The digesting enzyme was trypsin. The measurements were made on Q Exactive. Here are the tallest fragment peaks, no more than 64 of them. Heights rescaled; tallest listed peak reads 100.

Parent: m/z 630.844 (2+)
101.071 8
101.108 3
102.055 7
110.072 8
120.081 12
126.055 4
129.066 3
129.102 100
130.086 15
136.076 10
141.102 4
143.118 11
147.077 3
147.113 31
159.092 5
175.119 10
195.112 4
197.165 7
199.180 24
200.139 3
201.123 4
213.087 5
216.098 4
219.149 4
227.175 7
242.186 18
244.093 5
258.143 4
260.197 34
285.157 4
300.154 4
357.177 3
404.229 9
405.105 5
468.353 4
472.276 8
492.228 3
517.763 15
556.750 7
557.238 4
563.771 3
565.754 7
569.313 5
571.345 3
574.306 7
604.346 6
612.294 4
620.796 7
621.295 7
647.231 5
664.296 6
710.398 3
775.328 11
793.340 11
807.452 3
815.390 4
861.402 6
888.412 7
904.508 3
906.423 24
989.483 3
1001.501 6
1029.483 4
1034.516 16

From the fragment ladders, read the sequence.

Taking the precursor at m/z 630.844 with its charge of 2+, we get a neutral mass of 1259.673 Da.

y ions in order from the C-terminus, measured from water plus a proton (19.018):
y1 147.113: +128.095 = K
y2 260.197: +113.084 = L/I
y? 664.296: +404.099 = an unassigned stretch
y? 793.340: +129.044 = E
y? 906.423: +113.083 = L/I
y? 1034.516: +128.093 = K
Delta mass, final y ion to intact peptide (MH+): 226.16 = a mass that would fit L/I + L/I

b ladder, read from the N-terminal end, beginning with a proton (1.007):
b2 227.175: +226.168 = a mass that would fit L/I + L/I
b4 468.353: +241.178 = a gap that could be K + L/I
b? 1001.501: +533.148 = an unassigned stretch
Step from the last b ion to MH+ less water: 241.17 = a gap that could be K + L/I

From these steps alone: <226.168>KLE<404.099>LK. Mass does not tell L from I, so L stands for either.

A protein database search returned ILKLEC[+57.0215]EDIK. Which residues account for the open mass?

Gap 226.168 -> IL (226.168)
Gap 404.099 -> C[+57.0215]ED (404.100)
The whole peptide comes to 1259.680 Da, against 1259.673 measured.

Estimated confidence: 99%
Matched peaks:
m/z 101.108: imm(K)
m/z 102.055: imm(E)
m/z 129.102: y1-H2O
m/z 130.086: y1-NH3
m/z 147.113: y1
m/z 199.180: a2
m/z 227.175: b2
m/z 242.186: y2-H2O
m/z 260.197: y2
m/z 405.105: int C[+57.0215]ED
m/z 468.353: b4
m/z 517.763: y8++
m/z 574.306: y9++
m/z 664.296: y5
m/z 775.328: y6-H2O
m/z 793.340: y6
m/z 888.412: y7-H2O
m/z 906.423: y7
m/z 1001.501: b8
m/z 1034.516: y8